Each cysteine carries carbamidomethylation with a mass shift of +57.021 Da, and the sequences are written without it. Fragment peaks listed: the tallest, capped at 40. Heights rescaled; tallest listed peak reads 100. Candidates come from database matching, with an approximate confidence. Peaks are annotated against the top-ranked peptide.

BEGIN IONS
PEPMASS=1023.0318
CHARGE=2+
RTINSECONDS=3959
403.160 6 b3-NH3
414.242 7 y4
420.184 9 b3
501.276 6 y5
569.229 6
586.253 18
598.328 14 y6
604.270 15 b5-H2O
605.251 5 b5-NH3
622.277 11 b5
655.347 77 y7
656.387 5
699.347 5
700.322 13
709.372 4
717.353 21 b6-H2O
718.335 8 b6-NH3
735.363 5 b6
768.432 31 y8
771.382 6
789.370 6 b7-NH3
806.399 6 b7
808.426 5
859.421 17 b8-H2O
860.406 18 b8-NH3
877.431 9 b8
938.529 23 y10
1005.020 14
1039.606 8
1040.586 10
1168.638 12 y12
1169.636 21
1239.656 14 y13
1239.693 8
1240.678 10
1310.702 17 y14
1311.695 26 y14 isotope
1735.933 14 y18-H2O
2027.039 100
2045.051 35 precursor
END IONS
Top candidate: QYQTTIAAETGLLGPSPAAR (prob. 99%)
Molecular formula: C89H145N25O30 | Calculated mass: 2044.0589 Da | Precursor mass error: -4.8 ppm | Bond coverage: 11 of 19 | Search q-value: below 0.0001 | Protein match: Vitellogenin-1-like (LOC116055247, A0A8D0DBR7)

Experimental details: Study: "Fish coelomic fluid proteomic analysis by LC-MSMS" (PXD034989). Digest: trypsin. Acquired on timsTOF Pro.